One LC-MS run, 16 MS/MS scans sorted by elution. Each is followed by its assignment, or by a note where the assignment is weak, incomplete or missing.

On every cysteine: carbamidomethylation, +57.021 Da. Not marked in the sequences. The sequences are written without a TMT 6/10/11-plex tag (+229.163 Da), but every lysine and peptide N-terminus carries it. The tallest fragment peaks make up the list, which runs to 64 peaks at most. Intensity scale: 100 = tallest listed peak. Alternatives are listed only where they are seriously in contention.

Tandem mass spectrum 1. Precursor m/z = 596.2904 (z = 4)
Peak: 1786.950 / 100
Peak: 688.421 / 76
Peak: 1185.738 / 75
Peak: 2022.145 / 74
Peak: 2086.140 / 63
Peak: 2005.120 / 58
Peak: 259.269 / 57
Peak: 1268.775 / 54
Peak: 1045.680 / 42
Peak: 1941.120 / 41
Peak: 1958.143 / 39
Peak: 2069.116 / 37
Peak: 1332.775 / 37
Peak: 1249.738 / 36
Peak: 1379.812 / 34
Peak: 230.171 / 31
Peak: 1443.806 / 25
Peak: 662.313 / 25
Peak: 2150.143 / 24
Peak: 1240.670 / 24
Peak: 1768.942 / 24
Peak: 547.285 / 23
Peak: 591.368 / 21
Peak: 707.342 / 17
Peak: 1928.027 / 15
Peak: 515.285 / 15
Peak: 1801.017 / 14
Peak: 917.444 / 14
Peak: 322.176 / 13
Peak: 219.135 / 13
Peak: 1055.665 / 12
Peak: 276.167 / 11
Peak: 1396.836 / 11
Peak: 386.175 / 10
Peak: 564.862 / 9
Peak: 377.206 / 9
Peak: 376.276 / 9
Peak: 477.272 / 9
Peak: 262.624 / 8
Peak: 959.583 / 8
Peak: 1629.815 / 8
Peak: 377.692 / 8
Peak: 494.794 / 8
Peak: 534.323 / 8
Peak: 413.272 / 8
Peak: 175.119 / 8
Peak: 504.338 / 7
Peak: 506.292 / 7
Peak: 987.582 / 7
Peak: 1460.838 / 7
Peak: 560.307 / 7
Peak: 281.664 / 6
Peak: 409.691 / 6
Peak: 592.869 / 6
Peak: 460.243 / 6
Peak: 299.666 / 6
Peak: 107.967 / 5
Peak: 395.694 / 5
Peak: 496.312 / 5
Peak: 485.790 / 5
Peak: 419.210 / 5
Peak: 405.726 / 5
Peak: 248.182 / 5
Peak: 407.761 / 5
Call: unassigned

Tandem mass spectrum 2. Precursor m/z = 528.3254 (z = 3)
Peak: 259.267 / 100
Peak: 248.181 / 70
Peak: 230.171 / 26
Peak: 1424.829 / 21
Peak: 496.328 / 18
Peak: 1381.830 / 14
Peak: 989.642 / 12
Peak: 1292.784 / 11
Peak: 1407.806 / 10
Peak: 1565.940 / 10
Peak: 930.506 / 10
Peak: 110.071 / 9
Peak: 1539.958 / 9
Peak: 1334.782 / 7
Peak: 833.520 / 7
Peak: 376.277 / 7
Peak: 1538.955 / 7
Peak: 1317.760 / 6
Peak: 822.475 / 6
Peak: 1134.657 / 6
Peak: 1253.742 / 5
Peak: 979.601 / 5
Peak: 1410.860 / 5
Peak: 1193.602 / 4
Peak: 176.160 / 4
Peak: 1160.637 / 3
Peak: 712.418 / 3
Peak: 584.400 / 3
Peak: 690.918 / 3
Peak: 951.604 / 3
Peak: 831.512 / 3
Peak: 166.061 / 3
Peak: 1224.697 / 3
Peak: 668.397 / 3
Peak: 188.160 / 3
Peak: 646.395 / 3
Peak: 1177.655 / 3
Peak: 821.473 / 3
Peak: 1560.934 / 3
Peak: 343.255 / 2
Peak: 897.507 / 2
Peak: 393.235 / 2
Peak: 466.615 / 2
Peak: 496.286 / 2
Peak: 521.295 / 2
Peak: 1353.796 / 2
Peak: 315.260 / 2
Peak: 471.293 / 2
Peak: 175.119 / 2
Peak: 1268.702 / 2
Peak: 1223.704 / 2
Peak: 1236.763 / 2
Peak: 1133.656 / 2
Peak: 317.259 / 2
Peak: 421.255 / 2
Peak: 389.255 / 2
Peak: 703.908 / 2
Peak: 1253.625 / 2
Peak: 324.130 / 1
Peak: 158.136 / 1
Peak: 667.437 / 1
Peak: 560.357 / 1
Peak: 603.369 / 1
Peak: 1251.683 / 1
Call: unknown

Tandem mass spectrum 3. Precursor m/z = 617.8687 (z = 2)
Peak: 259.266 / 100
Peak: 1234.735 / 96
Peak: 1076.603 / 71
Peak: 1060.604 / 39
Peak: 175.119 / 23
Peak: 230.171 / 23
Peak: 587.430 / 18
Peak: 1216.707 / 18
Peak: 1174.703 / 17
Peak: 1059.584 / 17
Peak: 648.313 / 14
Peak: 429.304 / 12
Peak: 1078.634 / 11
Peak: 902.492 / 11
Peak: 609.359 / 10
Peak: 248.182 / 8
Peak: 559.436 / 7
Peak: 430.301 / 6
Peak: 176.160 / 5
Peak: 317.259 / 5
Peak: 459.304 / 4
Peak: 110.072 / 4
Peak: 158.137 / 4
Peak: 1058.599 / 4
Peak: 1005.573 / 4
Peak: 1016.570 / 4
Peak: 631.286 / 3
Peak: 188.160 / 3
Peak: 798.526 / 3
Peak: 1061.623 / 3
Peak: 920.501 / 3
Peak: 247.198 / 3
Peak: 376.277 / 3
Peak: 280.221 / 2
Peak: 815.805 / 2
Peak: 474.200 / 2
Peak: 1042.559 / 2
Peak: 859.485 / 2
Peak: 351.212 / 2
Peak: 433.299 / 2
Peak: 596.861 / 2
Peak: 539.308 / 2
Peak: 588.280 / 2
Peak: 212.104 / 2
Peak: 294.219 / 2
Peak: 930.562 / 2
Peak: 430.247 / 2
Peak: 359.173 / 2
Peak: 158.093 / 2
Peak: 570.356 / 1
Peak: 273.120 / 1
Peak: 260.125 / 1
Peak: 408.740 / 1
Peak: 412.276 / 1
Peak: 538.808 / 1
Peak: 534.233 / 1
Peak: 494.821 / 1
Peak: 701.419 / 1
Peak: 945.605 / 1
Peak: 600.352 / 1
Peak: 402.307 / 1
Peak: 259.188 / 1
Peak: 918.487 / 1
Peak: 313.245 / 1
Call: unidentified

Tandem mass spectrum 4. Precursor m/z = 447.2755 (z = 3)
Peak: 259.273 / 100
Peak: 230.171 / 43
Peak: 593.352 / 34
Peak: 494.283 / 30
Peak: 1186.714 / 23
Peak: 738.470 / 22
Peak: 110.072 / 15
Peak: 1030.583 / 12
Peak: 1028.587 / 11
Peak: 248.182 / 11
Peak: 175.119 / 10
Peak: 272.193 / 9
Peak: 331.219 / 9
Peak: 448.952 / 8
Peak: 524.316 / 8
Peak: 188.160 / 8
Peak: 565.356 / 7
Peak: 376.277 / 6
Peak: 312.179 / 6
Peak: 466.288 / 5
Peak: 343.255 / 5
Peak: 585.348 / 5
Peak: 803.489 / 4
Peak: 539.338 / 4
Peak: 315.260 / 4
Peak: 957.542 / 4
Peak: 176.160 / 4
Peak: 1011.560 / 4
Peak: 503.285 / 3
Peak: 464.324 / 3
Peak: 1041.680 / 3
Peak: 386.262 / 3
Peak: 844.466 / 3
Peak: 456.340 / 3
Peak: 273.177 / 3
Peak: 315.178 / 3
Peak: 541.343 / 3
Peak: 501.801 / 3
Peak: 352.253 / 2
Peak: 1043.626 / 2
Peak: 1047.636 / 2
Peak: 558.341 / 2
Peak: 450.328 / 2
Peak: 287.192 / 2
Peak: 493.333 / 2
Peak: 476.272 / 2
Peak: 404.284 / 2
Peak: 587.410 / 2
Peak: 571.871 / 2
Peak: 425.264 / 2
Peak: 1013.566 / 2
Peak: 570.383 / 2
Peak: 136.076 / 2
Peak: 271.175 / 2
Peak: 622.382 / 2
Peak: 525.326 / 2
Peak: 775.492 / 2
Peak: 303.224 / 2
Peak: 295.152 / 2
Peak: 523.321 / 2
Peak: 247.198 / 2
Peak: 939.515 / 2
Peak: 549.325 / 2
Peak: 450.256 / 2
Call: GVHVPSTGK (0.40); alternatively none of these (0.60)
Assigned peaks:
376.277,y(1)
287.192,b(1)
386.262,b(2)
523.321,b(3)
110.072,H immonium
230.171,whole tag

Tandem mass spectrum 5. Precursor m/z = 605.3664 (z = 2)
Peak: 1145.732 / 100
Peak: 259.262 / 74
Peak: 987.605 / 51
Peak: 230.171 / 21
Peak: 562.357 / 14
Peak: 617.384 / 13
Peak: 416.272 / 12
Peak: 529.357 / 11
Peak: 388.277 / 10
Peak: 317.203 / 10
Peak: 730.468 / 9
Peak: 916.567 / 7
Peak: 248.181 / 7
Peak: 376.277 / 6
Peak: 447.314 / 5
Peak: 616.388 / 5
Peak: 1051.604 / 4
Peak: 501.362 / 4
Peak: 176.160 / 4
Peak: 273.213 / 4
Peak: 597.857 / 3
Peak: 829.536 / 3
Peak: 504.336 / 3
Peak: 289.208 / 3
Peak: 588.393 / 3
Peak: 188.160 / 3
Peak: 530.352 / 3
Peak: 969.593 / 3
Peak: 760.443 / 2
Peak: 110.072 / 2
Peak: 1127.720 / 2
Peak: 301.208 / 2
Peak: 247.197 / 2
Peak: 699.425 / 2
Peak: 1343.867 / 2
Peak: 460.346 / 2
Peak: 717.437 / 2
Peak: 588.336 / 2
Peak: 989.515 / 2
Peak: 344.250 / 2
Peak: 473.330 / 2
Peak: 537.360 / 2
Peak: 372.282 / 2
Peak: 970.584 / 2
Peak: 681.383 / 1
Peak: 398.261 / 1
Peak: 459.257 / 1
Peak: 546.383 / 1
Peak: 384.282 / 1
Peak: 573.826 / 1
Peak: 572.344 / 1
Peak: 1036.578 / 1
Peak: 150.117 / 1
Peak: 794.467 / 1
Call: no peptide assigned

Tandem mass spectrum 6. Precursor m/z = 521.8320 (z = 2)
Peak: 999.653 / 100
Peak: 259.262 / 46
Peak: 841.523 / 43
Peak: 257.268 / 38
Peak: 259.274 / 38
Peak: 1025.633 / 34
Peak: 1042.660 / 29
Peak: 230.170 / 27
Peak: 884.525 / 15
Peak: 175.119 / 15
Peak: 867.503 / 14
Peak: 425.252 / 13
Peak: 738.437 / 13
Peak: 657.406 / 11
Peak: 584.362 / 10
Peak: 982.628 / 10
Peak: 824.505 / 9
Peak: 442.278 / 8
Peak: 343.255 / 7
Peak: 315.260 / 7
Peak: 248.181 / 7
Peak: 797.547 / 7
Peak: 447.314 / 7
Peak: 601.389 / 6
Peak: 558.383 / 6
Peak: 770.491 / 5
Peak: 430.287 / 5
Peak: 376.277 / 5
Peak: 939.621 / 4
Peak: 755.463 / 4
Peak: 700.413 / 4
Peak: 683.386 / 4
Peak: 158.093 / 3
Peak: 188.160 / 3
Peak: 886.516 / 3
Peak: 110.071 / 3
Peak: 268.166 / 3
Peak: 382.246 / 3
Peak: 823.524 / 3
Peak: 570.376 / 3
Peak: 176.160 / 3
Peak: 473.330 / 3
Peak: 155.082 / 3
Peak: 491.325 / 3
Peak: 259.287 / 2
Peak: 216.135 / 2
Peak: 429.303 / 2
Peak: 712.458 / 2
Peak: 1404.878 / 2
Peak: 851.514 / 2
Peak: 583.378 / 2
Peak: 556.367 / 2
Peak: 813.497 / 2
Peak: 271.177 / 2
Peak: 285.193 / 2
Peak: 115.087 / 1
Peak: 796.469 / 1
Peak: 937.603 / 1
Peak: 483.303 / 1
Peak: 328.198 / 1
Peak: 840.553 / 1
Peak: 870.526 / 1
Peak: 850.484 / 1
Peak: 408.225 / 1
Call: unidentified

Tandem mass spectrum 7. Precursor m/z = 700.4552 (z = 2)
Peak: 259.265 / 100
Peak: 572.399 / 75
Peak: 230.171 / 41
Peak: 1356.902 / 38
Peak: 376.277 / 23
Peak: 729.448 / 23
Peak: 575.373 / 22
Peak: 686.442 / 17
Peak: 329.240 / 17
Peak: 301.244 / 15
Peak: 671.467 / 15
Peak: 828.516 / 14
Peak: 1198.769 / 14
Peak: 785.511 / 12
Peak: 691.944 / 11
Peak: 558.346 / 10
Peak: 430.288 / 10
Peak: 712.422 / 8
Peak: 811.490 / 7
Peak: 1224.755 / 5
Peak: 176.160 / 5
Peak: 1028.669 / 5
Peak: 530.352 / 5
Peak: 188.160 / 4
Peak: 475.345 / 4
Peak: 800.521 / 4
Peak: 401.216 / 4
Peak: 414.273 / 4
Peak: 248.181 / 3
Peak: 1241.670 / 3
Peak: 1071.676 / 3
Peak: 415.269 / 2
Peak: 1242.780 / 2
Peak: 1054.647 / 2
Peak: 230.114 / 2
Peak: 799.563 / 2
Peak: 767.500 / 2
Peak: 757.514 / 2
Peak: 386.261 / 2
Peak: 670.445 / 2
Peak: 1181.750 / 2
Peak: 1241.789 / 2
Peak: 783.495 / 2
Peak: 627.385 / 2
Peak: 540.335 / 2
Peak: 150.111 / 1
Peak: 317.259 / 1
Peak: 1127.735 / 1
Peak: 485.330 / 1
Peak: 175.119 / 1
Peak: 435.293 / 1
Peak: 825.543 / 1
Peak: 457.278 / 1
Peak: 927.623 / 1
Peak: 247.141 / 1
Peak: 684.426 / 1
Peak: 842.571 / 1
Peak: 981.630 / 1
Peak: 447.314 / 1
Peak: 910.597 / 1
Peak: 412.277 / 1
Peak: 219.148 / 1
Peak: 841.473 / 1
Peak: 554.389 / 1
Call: unassigned

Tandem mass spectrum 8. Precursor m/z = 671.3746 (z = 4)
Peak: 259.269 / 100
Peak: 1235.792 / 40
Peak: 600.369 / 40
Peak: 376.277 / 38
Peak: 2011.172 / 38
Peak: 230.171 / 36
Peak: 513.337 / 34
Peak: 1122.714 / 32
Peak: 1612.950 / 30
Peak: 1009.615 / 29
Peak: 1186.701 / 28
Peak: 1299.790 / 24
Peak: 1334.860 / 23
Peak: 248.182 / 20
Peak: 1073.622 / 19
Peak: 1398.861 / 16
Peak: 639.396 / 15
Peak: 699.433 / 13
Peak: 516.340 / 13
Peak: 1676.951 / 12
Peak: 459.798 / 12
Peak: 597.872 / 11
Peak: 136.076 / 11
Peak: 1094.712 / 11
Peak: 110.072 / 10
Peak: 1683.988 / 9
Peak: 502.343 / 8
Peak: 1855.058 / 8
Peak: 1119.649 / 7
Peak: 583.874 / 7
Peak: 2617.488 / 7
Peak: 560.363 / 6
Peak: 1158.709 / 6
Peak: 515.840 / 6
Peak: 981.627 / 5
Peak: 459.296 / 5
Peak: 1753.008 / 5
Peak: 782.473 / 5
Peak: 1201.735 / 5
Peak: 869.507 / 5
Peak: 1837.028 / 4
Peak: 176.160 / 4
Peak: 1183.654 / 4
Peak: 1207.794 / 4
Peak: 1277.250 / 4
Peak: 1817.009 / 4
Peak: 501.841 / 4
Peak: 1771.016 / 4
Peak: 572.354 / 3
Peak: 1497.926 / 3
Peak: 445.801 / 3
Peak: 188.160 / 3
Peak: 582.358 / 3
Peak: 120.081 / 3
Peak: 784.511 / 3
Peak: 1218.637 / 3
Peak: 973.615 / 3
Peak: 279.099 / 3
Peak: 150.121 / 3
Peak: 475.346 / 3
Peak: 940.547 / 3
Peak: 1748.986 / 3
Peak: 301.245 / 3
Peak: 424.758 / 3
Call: none found

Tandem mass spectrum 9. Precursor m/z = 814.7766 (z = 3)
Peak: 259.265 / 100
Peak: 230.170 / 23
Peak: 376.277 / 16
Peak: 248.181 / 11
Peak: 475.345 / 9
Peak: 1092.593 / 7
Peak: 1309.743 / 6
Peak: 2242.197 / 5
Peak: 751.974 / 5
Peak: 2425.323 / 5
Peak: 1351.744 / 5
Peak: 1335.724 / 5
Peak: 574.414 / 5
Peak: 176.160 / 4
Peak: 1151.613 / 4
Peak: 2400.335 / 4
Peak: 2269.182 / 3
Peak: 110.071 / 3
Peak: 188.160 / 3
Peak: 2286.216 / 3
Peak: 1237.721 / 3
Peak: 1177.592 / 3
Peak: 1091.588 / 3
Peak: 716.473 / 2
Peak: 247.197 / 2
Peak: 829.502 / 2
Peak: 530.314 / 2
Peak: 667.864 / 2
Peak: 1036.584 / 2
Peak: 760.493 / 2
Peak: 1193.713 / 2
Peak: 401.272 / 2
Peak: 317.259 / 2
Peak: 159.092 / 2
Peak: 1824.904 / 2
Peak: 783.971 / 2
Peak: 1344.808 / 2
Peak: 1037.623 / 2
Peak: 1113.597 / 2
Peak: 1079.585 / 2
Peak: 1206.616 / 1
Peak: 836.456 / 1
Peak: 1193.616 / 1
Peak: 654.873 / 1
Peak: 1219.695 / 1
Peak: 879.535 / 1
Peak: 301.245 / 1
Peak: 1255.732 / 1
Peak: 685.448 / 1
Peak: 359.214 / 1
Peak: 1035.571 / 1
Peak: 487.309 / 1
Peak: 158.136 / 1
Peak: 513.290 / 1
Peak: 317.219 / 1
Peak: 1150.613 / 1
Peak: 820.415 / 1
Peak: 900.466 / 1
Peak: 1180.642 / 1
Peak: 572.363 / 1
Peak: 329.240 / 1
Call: no confident match

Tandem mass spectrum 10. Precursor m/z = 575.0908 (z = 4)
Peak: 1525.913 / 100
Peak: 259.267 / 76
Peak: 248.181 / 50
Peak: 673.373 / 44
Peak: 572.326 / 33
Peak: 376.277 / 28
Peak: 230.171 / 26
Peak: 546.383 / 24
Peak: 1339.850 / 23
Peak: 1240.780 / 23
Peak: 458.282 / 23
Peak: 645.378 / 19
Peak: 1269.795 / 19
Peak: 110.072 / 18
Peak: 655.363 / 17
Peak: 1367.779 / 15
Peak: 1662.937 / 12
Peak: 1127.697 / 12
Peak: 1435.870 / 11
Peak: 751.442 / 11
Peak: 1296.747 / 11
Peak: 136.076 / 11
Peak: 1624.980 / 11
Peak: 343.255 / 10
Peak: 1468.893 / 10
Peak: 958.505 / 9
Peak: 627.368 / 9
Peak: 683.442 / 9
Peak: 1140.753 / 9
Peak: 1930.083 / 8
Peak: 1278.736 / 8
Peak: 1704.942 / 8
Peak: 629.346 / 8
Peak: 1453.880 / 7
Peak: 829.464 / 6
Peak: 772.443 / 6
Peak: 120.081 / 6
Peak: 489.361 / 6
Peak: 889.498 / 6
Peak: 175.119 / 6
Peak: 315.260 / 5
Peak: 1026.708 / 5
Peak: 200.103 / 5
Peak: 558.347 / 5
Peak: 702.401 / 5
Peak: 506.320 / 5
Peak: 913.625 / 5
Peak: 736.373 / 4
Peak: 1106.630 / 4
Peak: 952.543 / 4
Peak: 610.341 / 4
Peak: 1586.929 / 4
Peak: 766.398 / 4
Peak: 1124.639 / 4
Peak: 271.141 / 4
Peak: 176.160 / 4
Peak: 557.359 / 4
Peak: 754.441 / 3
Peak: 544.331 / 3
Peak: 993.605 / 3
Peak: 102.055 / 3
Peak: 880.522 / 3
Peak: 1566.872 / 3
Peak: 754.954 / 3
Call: no confident match

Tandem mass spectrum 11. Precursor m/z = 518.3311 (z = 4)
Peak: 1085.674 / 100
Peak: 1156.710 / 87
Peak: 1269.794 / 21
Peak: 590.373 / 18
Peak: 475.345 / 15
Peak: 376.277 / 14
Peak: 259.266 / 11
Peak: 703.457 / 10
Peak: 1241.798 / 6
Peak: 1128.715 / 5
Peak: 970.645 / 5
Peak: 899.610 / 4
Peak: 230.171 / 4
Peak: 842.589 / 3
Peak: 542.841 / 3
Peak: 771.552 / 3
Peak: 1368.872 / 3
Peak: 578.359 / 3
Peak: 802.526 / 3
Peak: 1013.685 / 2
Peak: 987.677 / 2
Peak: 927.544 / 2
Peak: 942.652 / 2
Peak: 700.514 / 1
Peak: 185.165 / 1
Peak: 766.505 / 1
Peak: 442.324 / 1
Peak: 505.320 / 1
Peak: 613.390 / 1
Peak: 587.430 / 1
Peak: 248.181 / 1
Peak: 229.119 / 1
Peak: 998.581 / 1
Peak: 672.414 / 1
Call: KNTLAYLYLKR (0.65); alternatively none of these (0.35)
Assigned peaks:
542.841,y(6)²⁺
578.359,y(7)²⁺
587.430,b(1)
802.526,b(3)
230.171,whole tag

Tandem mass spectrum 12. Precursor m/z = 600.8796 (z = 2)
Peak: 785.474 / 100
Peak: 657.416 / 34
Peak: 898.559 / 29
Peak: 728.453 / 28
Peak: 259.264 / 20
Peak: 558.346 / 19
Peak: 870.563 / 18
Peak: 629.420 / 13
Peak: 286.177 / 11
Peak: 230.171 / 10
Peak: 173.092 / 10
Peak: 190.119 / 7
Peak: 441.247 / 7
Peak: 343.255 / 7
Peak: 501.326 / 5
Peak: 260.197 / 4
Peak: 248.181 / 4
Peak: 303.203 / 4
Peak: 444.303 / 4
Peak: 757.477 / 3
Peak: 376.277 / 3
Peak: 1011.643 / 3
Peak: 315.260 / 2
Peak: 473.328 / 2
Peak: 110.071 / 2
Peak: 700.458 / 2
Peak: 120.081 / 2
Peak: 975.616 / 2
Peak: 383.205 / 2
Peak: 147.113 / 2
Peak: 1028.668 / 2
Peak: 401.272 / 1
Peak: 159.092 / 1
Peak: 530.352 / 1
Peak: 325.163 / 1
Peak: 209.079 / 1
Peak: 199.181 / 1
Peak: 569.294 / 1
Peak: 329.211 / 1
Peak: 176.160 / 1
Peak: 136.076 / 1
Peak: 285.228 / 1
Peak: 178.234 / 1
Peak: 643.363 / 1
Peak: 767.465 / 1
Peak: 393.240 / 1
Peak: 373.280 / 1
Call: none found

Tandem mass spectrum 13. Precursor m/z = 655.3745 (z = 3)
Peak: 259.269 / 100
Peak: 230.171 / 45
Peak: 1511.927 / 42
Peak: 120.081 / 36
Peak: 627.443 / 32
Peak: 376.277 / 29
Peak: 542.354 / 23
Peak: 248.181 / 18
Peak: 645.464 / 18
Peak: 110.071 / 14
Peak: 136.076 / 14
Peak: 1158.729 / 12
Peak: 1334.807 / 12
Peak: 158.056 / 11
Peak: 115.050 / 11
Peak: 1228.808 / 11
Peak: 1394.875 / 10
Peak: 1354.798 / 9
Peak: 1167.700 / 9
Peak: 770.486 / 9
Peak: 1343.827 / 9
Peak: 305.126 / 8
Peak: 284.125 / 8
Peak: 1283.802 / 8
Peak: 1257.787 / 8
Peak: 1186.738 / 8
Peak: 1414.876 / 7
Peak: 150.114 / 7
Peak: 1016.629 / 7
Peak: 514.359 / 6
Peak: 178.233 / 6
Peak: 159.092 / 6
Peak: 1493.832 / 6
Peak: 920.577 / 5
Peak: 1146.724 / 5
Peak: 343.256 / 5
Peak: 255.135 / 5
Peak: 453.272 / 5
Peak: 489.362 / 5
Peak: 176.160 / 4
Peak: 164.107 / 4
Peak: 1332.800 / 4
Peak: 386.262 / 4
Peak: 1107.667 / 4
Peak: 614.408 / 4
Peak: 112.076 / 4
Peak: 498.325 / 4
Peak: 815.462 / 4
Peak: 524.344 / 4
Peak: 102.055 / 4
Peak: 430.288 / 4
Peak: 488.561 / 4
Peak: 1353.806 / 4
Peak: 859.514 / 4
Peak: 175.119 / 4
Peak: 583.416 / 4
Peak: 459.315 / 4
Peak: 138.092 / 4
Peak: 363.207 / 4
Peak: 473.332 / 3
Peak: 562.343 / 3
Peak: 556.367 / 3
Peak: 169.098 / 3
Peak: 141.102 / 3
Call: not identified

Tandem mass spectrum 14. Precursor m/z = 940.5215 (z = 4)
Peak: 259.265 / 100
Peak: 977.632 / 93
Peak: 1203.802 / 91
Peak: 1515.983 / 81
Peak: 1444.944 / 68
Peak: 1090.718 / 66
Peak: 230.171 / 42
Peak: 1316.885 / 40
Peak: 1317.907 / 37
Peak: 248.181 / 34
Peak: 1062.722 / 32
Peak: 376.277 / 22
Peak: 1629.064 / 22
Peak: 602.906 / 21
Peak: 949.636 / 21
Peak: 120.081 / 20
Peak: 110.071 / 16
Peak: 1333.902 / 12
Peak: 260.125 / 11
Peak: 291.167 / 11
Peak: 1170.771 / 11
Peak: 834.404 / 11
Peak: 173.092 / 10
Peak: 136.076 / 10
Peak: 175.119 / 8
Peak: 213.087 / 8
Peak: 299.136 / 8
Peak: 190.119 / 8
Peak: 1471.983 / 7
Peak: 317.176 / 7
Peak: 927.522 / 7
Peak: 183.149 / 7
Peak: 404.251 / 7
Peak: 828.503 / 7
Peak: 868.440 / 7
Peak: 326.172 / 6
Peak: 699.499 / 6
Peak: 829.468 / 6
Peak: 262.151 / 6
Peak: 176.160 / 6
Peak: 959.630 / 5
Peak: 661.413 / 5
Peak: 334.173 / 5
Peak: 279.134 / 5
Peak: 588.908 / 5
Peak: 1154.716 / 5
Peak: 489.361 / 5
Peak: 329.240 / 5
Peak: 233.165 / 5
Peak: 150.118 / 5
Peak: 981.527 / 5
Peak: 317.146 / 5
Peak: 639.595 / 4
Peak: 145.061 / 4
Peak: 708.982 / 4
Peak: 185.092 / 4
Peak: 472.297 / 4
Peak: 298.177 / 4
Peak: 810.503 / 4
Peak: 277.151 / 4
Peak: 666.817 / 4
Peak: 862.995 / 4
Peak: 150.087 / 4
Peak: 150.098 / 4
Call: not identified

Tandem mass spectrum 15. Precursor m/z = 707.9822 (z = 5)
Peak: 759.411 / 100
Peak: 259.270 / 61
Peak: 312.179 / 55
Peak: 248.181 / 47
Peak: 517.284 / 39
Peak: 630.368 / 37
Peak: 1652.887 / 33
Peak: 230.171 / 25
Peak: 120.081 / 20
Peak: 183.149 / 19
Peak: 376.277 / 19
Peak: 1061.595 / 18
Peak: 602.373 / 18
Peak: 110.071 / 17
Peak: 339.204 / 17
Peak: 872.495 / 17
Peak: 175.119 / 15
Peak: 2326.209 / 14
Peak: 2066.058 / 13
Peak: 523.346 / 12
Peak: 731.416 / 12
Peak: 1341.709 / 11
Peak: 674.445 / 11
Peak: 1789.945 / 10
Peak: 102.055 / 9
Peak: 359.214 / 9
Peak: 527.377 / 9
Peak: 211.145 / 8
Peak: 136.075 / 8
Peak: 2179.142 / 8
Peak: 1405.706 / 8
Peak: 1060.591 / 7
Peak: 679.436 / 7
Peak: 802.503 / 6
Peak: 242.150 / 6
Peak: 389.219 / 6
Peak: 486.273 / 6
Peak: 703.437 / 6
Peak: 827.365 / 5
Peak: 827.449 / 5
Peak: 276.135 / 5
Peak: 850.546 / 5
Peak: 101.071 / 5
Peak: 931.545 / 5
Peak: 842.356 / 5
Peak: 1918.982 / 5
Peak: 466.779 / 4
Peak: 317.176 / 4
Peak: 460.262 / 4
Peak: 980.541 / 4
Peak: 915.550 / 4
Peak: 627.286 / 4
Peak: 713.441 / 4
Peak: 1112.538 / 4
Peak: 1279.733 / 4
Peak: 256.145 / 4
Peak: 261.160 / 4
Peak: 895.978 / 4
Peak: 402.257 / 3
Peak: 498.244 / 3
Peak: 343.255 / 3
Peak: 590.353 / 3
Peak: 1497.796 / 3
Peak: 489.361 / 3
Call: unassigned

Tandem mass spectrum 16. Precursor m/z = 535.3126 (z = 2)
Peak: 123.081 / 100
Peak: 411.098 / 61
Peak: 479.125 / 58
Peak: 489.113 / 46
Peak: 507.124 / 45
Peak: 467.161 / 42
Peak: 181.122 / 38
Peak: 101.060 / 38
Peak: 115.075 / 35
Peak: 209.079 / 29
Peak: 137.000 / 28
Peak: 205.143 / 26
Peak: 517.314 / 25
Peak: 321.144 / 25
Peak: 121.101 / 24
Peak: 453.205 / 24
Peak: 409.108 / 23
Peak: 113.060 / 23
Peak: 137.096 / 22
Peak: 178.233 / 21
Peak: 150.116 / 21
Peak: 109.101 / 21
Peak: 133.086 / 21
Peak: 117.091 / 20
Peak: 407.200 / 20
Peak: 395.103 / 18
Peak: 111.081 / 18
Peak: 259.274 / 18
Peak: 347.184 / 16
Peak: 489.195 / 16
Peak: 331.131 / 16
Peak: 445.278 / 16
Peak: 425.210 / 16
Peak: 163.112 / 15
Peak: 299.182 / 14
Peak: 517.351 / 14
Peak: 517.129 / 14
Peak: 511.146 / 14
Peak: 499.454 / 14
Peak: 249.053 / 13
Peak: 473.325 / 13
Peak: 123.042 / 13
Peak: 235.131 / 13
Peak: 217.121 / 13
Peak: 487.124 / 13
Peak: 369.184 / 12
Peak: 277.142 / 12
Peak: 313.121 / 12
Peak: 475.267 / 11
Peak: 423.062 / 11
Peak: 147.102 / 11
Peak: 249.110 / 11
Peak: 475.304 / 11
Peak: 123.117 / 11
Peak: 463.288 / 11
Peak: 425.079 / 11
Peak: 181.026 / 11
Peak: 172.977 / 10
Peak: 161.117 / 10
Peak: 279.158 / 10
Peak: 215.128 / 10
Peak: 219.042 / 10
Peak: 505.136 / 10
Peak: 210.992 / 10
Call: no peptide assigned

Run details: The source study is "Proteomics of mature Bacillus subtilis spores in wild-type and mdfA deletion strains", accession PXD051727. Sample: Bacillus subtilis PY79. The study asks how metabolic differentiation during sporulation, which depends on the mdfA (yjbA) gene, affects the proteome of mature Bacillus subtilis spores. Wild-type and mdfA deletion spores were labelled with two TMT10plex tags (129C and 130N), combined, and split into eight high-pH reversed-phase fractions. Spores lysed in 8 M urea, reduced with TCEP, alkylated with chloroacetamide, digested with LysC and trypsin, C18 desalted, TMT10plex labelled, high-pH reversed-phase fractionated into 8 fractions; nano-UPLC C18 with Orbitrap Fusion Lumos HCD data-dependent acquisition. Recorded for this sample: strain: PY79; material: mature spores; extract: high pH reversed-phase peptide fraction; fraction: 6. Proteins were cut into peptides with trypsin.